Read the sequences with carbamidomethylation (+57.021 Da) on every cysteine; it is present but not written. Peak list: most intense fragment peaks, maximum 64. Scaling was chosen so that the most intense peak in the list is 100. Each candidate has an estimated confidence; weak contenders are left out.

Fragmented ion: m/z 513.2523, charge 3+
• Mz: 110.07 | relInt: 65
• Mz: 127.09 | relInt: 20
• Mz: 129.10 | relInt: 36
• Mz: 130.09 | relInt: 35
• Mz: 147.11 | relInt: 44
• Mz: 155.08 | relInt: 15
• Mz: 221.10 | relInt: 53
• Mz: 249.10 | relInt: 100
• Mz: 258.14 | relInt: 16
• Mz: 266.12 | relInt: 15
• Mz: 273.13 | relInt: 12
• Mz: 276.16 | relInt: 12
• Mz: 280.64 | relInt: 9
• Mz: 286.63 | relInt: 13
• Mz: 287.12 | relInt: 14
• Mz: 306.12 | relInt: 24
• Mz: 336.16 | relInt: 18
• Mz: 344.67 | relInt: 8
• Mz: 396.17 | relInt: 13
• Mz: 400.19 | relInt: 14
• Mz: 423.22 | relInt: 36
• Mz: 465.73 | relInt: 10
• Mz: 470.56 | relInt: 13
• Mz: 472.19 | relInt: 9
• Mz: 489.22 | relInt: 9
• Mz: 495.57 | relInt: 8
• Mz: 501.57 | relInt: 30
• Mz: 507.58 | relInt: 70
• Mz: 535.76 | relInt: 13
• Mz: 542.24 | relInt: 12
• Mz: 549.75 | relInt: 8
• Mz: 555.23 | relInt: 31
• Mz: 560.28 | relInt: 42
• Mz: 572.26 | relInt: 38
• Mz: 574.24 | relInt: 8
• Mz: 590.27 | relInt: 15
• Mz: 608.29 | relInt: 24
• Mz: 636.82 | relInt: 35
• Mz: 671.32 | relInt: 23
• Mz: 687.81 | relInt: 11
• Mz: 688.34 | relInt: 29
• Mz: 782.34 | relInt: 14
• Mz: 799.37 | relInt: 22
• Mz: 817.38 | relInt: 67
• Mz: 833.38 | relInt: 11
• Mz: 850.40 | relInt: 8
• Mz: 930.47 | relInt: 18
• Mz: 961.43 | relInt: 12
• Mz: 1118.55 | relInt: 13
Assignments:
- immonium H, 110.07
- internal GP-CO, 127.09
- y1-H2O, 129.10
- y1-NH3, 130.09
- y1, 147.11
- internal GP, 155.08
- b2-NH3, 249.10
- y2-H2O, 258.14
- b2, 266.12
- y2, 276.16
- y4++, 280.64
- b3-NH3, 306.12
- y5-NH3++, 336.16
- y5++, 344.67
- y6-H2O++, 400.19
- y3, 423.22
- y7++, 465.73
- y12+++, 470.56
- b5-H2O, 489.22
- precursor-NH3+++, 507.58
- internal EQHF, 542.24
- b10-NH3++, 549.75
- y4, 560.28
- b6-H2O, 590.27
- y11++, 636.82
- y5-NH3, 671.32
- b12-NH3++, 687.81
- y5, 688.34
- y6-H2O, 799.37
- y6, 817.38
- b8-NH3, 833.38
- b8, 850.40
- y7, 930.47
- b9-NH3, 961.43
- y9, 1118.55
Possible peptides:
#1 QHGPSTLEQHFEK (prob. 0.99)
PTMs: none | Share of listed intensity explained: 76% | Backbone bonds with an ion: 10 of 12 | Stretches of unproven order: G3-P4, S5-T6

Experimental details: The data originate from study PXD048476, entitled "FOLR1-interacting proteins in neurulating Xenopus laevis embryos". Biological source: Xenopus laevis. enzyme=trypsin. Measured on Q Exactive.